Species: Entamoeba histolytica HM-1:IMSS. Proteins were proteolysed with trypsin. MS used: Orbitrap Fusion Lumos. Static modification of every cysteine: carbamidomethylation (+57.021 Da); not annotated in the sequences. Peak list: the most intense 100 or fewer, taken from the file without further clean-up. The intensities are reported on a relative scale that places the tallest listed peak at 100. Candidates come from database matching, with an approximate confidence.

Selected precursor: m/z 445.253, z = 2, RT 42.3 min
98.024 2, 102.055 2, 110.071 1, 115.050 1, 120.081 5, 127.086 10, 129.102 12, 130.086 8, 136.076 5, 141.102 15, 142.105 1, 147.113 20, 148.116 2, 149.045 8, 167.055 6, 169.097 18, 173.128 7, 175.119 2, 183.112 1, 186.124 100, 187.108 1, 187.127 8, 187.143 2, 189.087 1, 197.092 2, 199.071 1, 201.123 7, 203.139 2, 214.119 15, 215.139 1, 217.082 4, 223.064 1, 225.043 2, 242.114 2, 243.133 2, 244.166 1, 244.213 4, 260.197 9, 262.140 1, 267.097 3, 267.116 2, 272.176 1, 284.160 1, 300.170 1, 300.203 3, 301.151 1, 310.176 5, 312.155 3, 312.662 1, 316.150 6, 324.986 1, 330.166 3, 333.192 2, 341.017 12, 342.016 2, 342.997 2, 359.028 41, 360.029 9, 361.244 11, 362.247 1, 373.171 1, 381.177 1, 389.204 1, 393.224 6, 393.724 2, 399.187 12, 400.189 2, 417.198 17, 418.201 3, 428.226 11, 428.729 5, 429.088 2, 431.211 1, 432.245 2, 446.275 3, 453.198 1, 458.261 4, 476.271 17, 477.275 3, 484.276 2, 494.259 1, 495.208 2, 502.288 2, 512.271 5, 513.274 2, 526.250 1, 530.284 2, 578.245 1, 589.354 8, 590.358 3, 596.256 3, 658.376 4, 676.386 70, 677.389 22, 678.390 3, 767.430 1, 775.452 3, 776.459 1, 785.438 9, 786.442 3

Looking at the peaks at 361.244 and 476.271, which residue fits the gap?
Taking the difference yields 115.027, in agreement with aspartate (D), residue mass 115.027.

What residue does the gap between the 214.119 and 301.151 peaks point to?
Observed difference: 87.032. Matching residue: serine (S). Residue mass: 87.032.

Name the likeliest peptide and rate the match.
NVSIDTIK
Reliability: 0.99

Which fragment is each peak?
186.124 -> a2; 676.386 -> y6; 677.389 -> y6 M+1; 147.113 -> y1; 169.097 -> internal VS-H2O; 417.198 -> internal SIDT; 476.271 -> y4; 214.119 -> b2; 129.102 -> y1-H2O; 361.244 -> y3; 260.197 -> y2; 589.354 -> y5; 130.086 -> y1-NH3; 187.127 -> a2 M+1; 173.128 -> internal SI-CO; 201.123 -> internal SI; 316.150 -> internal SID; 217.082 -> internal DT; 658.376 -> y6-H2O; 458.261 -> y4-H2O; 477.275 -> y4 M+1; 775.452 -> y7; 312.155 -> internal IDT-H2O; 418.201 -> internal SIDT M+1; 678.390 -> y6 M+2; 330.166 -> internal IDT; 590.358 -> y5 M+1; 197.092 -> b2-NH3; 187.143 -> internal TI-CO; 148.116 -> y1 M+1; 215.139 -> internal TI; 301.151 -> b3; 362.247 -> y3 M+1; 776.459 -> y7 M+1; 183.112 -> internal SI-H2O; 189.087 -> internal DT-CO; 199.071 -> internal DT-H2O; 187.108 -> internal VS

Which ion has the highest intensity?
Peak m/z 186.124 -> a2: the first 2 residues (NV), charge 1+, minus CO.

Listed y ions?
y1, y2, y3, y4, y5, y6 and y7.